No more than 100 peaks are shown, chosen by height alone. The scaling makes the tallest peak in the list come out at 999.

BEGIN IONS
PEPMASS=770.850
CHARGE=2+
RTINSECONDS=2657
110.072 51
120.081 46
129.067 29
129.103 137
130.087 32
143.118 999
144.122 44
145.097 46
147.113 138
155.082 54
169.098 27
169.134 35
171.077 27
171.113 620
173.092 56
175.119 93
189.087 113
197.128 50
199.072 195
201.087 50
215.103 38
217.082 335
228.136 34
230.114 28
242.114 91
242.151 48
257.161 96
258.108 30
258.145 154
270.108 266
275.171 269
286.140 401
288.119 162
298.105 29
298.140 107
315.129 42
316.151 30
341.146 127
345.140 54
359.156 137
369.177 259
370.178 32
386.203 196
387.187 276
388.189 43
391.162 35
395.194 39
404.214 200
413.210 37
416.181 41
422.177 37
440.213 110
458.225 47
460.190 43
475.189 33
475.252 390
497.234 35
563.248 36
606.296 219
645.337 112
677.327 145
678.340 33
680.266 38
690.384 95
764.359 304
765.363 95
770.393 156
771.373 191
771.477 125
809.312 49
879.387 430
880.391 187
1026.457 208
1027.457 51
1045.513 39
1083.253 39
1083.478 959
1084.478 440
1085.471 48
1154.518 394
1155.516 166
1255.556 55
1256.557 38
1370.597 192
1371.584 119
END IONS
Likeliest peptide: AVDTAGFDSAMAEQK
Match probability: 0.99
Mods: none | Bond coverage: 13 of 14 | Source protein: Alanine--tRNA ligase (alaS, A1AZL6) | Location: 412-426 | Species: Paracoccus denitrificans
Assignments: 120.081 immonium F, 129.067 int. AG, 129.103 y1-H2O, 130.087 y1-NH3, 143.118 a2, 144.122 a2 13C, 145.097 int. TA-CO, 147.113 y1, 155.082 int. TA-H2O, 171.113 b2, 173.092 int. TA, 189.087 int. DT-CO, 199.072 int. DT-H2O, 201.087 int. AE, 215.103 int. VD, 217.082 int. DT, 230.114 int. TAG, 257.161 y2-H2O, 258.108 int. EQ, 258.145 a3, 270.108 int. DTA-H2O, 275.171 y2, 286.140 b3, 288.119 int. DTA, 298.140 int. VDT-H2O, 316.151 int. VDT, 345.140 int. DTAG, 369.177 b4-H2O, 370.178 b4-H2O 13C, 386.203 y3-H2O, 387.187 b4, 388.189 b4 13C, 391.162 int. AGFD, 404.214 y3, 440.213 b5-H2O, 458.225 b5, 475.252 y4, 497.234 b6-H2O, 606.296 y5, 677.327 y6, 764.359 y7, 765.363 y7 13C, 879.387 y8, 880.391 y8 13C, 1026.457 y9, 1027.457 y9 13C, 1083.478 y10, 1084.478 y10 13C, 1154.518 y11, 1155.516 y11 13C, 1255.556 y12, 1256.557 y12 13C, 1370.597 y13

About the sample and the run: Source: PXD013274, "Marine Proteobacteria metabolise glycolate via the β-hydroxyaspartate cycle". The biological source of the sample is Paracoccus denitrificans PD1222. Experimental condition: strain: PD1222; material: cells; time: mid-exponential phase; extract: SDS lysate, tryptic peptides (SP3). Proteolysis was carried out with trypsin. What were the spectra measured on? Q Exactive.